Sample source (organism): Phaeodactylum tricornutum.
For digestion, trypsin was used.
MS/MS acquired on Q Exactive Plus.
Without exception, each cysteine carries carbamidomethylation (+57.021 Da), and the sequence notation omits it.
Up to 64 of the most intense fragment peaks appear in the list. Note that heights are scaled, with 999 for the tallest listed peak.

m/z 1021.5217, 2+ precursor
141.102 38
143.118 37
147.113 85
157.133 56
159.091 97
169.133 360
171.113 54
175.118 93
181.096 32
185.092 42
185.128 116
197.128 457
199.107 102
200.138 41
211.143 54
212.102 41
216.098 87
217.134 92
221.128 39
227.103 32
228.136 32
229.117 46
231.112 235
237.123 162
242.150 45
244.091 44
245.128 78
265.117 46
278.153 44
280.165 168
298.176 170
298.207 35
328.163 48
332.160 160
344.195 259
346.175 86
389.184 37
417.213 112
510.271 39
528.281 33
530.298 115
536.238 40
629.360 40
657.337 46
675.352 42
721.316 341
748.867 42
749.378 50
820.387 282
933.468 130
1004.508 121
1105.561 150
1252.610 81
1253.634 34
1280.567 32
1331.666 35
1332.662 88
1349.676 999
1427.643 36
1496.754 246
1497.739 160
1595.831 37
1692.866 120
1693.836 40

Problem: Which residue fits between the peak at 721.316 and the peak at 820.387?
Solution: Subtraction gives 99.071, which matches the residue mass of valine (V) (99.068).

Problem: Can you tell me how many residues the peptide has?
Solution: Its length is 18 residues.

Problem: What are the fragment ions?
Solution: 147.113: y1 | 157.133: int AI-CO | 169.133: int PV-CO | 171.113: int TP-CO | 181.096: int TP-H2O | 185.128: int AI | 197.128: int PV | 199.107: int TP | 217.134: int FP-CO | 221.128: a2 | 231.112: b2-H2O | 245.128: int FP | 278.153: y2 | 280.165: int TPV-H2O | 298.176: int TPV | 328.163: int PFT-H2O | 332.160: b3-H2O | 344.195: int PVF | 346.175: int PFT | 389.184: y3-H2O | 417.213: int PFTA | 528.281: b5-H2O | 530.298: int PFTAI | 536.238: y4 | 675.352: y12 2+ | 721.316: y6 | 748.867: y13 2+ | 820.387: y7 | 933.468: y8 | 1004.508: y9 | 1105.561: y10 | 1252.610: y11 | 1331.666: y12-H2O | 1332.662: y12-NH3 | 1349.676: y12 | 1496.754: y13 | 1595.831: y14 | 1692.866: y15

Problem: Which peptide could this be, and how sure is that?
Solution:
  FTTPVFPFTAIVGQEEMK: 0.99

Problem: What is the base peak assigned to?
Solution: m/z 1349.676 is labelled y12, which refers to the last 12 residues (PFTAIVGQEEMK), charge 1+.

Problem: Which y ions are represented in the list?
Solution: y1, y2, y4, y6, y7, y8, y9, y10, y11, y12, y13, y14 and y15.